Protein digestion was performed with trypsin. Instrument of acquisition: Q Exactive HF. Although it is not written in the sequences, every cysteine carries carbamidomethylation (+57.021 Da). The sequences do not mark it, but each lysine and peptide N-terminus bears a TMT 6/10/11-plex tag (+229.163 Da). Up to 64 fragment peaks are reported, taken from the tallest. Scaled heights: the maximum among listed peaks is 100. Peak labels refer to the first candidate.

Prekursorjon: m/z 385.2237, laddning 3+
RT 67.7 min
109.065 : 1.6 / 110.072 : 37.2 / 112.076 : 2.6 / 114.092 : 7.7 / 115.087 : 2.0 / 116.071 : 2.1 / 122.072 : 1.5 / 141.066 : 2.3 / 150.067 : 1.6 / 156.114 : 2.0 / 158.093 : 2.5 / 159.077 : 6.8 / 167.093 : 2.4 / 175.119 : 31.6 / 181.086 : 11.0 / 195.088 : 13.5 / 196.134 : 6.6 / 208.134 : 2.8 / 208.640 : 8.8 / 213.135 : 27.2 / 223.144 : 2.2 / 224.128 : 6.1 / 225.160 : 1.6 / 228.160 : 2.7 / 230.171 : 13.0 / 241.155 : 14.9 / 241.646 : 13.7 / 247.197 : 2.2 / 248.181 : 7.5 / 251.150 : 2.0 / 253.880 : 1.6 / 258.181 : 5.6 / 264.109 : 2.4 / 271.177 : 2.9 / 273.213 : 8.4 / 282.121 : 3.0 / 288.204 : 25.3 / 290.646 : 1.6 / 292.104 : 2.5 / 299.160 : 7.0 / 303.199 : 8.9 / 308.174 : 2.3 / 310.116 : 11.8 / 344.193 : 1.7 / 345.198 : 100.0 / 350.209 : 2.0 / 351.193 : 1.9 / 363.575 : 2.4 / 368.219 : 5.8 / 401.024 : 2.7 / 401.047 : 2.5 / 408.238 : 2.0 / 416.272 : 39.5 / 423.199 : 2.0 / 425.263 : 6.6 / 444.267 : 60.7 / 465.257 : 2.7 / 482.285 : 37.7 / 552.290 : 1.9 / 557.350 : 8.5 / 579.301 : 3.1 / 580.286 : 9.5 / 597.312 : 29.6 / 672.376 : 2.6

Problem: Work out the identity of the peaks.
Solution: 175.119 = y_1 +R, 288.204 = y_2 +L, 425.263 = y_3 +H, 213.135 = y_3++, 482.285 = y_4 +G, 241.646 = y_4++, 597.312 = y_5 +D, 299.160 = y_5++, 345.198 = b_1 +D, 444.267 = b_2 +V, 557.350 = b_3 +L, 672.376 = b_4 +D, 158.093 = y_1-NH3, 271.177 = y_2-NH3, 408.238 = y_3-NH3, 465.257 = y_4-NH3, 579.301 = y_5-H2O, 580.286 = y_5-NH3, 290.646 = y_5-NH3++, 416.272 = a_2, 167.093 = int. GH-CO, 195.088 = int. GH, 251.150 = int. HL, 308.174 = int. GHL, 310.116 = int. DGH, 423.199 = int. LDGH, 110.072 = Imm-H, 230.171 = tag ion

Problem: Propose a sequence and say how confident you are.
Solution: DVLDGHLR [confident]

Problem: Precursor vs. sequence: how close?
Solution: The computed m/z is 385.2224; the error is therefore +3.3 ppm.

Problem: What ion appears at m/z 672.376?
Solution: It is b_4 at m/z 672.376: the first 4 residues (DVLD), charge 1+.